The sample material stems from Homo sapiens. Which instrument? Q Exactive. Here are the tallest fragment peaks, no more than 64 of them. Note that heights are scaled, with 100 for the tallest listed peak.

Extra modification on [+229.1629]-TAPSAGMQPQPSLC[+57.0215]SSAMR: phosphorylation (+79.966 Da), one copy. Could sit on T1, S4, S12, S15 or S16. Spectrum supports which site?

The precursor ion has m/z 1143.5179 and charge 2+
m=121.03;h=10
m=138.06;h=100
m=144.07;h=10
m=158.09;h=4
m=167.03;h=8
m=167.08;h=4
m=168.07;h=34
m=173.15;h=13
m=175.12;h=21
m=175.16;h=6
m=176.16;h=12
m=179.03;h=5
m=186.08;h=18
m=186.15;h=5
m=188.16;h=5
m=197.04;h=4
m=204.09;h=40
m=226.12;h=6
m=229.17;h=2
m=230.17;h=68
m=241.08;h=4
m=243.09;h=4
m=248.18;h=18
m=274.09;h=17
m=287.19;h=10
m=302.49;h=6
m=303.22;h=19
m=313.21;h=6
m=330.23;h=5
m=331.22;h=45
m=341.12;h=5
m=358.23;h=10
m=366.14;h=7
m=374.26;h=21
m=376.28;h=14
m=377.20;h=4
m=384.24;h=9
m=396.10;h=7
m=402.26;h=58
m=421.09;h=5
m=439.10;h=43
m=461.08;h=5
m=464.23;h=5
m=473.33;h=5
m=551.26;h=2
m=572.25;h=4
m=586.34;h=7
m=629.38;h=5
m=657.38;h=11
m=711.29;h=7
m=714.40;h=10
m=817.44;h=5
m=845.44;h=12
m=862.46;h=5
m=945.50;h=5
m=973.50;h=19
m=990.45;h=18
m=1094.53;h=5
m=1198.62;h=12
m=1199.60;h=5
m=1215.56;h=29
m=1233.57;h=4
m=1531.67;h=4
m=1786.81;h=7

The site that agrees with y5 at 551.26 and y6 at 711.29 is S12 and not S15. Supporting ion data: y4 at 464.23, y5 at 551.26 and y6 at 711.29. Fit: S12, not S16. b7 at 845.44, b8 at 973.50 and b10 at 1198.62 will fit S12 but will not fit S4. Assigned site S12: [+229.1629]-TAPSAGMQPQPS[+79.9663]LC[+57.0215]SSAMR.

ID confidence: 0.98
Fragment annotation: 158.09: y1-NH3 | 175.12: y1 | 230.17: whole tag | 303.22: a1 | 331.22: b1 | 374.26: a2 | 377.20: y3 | 384.24: b2-H2O | 402.26: b2 | 464.23: y4 | 551.26: y5 | 572.25: internal PSAGMQ | 586.34: b4 | 629.38: a5 | 657.38: b5 | 711.29: y6 | 714.40: b6 | 817.44: a7 | 845.44: b7 | 945.50: a8 | 973.50: b8 | 990.45: y9-H3PO4 | 1094.53: precursor-H3PO4 2+ | 1198.62: b10 | 1199.60: b10 M+1 | 1215.56: y11-H3PO4 | 1531.67: y14-H3PO4 | 1786.81: y17-H3PO4